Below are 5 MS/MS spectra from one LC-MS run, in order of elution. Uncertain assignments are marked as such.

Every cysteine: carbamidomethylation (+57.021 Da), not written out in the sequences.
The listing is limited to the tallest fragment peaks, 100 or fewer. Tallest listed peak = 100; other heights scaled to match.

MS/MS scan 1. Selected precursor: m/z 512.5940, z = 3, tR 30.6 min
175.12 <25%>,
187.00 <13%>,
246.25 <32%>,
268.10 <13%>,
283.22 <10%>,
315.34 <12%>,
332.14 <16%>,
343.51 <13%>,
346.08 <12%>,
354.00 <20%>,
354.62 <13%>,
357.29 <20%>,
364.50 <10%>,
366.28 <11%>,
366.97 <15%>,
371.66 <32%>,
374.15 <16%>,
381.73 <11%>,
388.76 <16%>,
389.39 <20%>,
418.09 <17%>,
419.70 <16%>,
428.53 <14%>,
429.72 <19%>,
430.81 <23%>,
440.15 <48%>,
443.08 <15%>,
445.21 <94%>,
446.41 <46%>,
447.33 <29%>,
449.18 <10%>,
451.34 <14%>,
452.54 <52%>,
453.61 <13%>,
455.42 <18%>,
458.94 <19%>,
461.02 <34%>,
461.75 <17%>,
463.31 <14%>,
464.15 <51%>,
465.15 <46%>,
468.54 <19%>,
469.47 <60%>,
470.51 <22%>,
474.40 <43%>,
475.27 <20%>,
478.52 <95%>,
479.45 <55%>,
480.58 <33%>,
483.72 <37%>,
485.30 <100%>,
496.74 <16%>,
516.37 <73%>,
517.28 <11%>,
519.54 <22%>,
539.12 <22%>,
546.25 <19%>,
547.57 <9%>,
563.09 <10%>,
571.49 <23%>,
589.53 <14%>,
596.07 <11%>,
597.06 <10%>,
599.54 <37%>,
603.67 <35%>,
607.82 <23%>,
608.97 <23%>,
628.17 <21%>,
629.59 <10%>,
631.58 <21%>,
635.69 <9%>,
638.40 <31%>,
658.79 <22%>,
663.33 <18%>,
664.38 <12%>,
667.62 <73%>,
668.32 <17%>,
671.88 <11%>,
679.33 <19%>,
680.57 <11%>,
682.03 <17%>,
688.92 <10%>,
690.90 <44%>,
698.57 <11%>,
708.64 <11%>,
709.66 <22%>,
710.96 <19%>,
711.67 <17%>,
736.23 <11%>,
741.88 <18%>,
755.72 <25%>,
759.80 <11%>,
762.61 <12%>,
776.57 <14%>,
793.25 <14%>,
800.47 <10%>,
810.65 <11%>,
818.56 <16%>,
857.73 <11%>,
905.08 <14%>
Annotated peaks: 175.12 (y1 +R); 246.25 (y2 +A); 374.15 (y3 +Q); 445.21 (y4 +A); 516.37 (y5 +A); 663.33 (y6 +M(ox)); 776.57 (y7 +L); 388.76 (y7^2); 603.67 (y11^2); 667.62 (y12^2 +K); 710.96 (y13^2 +S); 517.28 (y5 iso1)
What it could be:
1. NSKKEGDLM(ox)AAQAR via the M+1 peak (prob. 0.90)
2. N(deam)SKKEGDLM(ox)AAQAR (prob. 0.10)

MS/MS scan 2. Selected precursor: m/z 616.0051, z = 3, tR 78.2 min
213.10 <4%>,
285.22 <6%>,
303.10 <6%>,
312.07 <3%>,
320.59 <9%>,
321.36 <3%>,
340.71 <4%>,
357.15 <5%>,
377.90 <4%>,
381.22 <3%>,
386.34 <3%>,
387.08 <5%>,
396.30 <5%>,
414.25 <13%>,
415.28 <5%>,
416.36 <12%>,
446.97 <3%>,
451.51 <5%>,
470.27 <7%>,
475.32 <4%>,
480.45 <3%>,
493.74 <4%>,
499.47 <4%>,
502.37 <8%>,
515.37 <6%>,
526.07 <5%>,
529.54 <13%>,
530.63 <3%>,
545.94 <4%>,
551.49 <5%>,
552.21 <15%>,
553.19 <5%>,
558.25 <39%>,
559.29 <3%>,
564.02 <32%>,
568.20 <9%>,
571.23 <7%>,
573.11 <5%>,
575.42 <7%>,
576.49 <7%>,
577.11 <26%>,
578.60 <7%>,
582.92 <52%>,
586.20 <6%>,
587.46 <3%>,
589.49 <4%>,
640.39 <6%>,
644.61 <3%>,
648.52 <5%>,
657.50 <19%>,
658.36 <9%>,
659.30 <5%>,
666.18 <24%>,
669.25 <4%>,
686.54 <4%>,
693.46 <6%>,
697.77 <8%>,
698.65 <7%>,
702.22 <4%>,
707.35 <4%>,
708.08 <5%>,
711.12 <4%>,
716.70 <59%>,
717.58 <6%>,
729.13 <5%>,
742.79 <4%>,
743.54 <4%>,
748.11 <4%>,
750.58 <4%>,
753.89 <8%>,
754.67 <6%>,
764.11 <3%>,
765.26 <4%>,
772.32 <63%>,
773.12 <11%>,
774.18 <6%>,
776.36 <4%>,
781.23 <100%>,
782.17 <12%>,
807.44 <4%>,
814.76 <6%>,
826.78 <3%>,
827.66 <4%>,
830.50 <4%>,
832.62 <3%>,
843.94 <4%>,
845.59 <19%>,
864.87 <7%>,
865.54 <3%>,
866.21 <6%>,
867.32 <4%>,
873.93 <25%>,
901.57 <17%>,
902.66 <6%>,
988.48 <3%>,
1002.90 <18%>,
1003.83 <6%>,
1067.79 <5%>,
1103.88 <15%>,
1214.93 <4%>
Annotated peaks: 416.36 (y3 +LKR); 529.54 (y4 +I); 657.50 (y5 +Q); 901.57 (y7 +ED); 1103.88 (y9 +TT); 666.18 (y11^2 +VQ(deam)); 781.23 (y13^2 +ET); 845.59 (y14^2 +K); 564.02 (y14^3); 873.93 (y15^2 +G); 414.25 (b4); 515.37 (b5 +T); 558.25 (b15^3); 552.21 (y9^2 or b15-18^3); 772.32 (b14^2 or y6); 415.28 (b4 iso1); 530.63 (y4 iso1); 658.36 (y5 iso1); 902.66 (y7 iso1)
What it could be:
1. VGKETVQ(deam)TTEDQILKR (prob. 0.95)

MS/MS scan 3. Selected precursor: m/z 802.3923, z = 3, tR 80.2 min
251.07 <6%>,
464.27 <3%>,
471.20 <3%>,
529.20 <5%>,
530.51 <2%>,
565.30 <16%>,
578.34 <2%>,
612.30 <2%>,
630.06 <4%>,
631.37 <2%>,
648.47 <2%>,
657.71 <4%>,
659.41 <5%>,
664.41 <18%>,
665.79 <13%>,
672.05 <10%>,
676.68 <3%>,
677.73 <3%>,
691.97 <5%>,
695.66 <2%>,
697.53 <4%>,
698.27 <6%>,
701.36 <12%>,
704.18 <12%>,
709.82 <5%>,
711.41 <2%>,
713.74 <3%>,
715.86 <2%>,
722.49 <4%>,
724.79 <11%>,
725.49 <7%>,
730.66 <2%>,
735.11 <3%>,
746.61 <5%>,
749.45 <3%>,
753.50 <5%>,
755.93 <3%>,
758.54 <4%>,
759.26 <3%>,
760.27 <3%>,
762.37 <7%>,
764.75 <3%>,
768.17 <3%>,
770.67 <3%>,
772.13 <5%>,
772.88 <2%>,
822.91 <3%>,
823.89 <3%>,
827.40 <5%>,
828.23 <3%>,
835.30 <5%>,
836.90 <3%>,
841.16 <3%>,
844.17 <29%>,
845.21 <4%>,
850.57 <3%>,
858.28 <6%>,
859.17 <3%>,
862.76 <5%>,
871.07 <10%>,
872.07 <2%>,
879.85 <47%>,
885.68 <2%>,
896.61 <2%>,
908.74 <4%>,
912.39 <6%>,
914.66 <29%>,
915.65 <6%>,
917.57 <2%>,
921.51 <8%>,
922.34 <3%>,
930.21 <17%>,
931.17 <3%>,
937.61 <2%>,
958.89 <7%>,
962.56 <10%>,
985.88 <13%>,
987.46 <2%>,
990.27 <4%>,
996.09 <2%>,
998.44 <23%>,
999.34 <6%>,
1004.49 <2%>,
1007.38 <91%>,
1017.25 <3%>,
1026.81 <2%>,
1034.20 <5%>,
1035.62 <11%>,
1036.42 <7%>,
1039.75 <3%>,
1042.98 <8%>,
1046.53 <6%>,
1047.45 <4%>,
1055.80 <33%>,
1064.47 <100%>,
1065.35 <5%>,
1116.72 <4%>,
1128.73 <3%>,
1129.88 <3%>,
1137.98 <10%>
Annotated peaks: 464.27 (y4); 565.30 (y5 +T); 664.41 (y6 +V); 827.40 (y7 +Y); 914.66 (y8 +S); 844.17 (y15^2); 879.85 (y16^2 +A); 930.21 (y17^2 +T); 1007.38 (y19^2 +PG); 672.05 (y19^3); 1035.62 (y20^2 +G); 1064.47 (y21^2 +G); 1137.98 (y22^2 +F); 962.56 (b10); 701.36 (b8-18); 998.44 (y19-18^2 or y19-17^2); 828.23 (y7 iso1); 915.65 (y8 iso1)
What it could be:
1. MFGGPGTASRPSSTR(cit)SYVTTSTR (prob. 0.80)
2. MFGGPGTASR(cit)PSSTRSYVTTSTR (prob. 0.05)

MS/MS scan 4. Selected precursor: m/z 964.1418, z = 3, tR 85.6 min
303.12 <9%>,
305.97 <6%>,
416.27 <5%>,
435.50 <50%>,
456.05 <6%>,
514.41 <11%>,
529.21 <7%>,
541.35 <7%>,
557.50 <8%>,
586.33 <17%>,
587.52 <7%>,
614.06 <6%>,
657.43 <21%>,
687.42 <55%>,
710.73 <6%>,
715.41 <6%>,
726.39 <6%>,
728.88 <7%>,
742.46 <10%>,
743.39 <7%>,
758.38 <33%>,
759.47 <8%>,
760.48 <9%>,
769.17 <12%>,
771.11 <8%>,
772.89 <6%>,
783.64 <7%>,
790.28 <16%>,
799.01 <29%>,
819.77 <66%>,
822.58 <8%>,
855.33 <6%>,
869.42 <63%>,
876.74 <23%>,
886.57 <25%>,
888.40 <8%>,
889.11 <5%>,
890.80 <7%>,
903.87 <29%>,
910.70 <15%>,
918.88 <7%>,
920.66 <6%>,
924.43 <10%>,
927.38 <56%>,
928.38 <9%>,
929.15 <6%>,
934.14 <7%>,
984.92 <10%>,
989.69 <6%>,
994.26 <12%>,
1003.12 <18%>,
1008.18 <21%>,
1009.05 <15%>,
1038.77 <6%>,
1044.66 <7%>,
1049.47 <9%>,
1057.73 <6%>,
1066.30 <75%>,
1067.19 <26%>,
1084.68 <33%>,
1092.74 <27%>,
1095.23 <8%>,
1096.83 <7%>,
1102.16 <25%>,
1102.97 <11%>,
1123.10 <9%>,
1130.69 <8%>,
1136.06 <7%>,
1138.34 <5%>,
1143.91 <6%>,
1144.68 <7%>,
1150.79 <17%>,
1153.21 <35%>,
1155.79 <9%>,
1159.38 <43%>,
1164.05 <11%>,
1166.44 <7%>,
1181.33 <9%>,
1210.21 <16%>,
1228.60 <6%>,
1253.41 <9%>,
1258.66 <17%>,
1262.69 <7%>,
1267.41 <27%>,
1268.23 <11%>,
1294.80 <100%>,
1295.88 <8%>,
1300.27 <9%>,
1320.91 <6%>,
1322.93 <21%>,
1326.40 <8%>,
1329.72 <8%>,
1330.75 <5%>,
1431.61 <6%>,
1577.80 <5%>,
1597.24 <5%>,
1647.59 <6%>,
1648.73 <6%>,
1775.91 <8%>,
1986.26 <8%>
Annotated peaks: 303.12 (y3 +AGR); 529.21 (y5 +PE); 586.33 (y6 +G); 687.42 (y7 +T); 758.38 (y8 +A); 886.57 (y9 +Q); 557.50 (y11^2 +QV); 1228.60 (y12 +D); 799.01 (y16^2); 903.87 (y18^2 +PL); 541.35 (b5); 726.39 (b7 +GQ); 1084.68 (b10 +EQT); 1003.12 (b19^2); 1153.21 (b22^2 +QAT); 869.42 (y9-17); 1258.66 (y25-18^2); 994.26 (b19-18^2); 1294.80 (b12 or b25^2); 587.52 (y6 iso1); 759.47 (y8 iso1)
What it could be:
1. RAEALGQEQTPLPAAQ(deam)DQVQATGPEAGR (prob. 0.85)
2. RAEALGQEQTPLPAAQDQ(deam)VQATGPEAGR (prob. 0.10)

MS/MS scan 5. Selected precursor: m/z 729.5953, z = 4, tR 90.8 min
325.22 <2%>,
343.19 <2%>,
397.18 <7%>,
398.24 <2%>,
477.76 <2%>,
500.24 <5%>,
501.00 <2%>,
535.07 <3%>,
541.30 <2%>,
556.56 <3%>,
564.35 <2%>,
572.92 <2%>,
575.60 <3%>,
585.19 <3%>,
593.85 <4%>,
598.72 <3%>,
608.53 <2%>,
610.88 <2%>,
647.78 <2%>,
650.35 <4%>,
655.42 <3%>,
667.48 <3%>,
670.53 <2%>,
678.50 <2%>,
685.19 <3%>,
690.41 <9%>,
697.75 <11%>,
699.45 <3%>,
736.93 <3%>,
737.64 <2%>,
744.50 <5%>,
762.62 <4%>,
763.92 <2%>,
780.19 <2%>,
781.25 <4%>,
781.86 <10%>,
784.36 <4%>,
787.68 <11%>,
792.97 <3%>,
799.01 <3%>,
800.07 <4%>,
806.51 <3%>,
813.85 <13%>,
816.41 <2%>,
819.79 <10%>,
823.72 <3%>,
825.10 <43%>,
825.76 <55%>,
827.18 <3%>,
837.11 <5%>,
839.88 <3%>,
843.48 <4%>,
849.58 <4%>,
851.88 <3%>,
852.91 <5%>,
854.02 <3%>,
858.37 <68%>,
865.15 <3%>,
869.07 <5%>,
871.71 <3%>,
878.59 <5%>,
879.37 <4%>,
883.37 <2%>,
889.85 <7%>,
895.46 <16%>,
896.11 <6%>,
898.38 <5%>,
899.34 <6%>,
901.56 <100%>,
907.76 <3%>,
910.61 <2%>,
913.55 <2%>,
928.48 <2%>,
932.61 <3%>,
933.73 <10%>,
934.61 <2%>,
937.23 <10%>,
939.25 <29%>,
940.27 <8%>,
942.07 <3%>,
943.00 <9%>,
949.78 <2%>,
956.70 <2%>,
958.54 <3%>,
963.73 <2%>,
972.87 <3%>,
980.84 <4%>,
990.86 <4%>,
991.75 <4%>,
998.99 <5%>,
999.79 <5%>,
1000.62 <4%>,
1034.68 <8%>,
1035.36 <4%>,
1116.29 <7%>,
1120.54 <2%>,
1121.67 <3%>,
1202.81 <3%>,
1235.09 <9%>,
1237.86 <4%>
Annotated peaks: 697.75 (y12^2); 1034.68 (y18^2); 690.41 (y18^3); 825.10 (y21^3 +NQY); 858.37 (y22^3 +V); 939.25 (y24^3 +NE); 343.19 (b3 +VNE); 825.76 (b14^2); 813.85 (b21^3); 895.46 (y23-18^3 or y23-17^3); 901.56 (y23^3 or b8-17)
What it could be:
1. VNEVNQYANECAEEKHPELPSIESK via the M+1 peak (prob. 0.80)

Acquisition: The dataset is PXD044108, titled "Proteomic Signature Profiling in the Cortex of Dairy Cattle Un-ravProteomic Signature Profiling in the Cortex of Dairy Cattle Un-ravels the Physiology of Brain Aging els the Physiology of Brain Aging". The sample comes from Bos taurus. Sample conditions: material: brain cortex; health: healthy; treatment: aged (16-24 years). Enzymatic digestion was performed using trypsin. Instrument: LTQ Orbitrap; fragmentation: CID. Fragment tolerance: 0.5 m/z.